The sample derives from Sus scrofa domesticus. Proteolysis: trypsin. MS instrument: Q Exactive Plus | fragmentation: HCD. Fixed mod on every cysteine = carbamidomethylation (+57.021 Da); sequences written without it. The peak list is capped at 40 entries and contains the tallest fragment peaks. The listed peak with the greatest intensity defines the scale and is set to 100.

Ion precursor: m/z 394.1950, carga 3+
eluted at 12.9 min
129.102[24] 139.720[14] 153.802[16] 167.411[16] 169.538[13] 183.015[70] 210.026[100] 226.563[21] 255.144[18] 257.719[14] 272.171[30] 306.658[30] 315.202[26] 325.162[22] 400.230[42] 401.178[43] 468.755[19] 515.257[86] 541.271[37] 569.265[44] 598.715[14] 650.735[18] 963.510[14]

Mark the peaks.
  272.171 y2 +PR
  400.230 y4 +GA
  515.257 y5 +D
  306.658 y6++ +P
  468.755 y9++ +RPA
  401.178 b3 +DER
  569.265 b5 +PA
  255.144 y2-NH3
  541.271 a5

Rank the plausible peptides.
1. DERPAPDGAPR (prob. 99%)

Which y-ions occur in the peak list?
y2, y4, y5, y6 and y9.

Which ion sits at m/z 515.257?
m/z 515.257 is y5: the last 5 residues (DGAPR), charge 1+.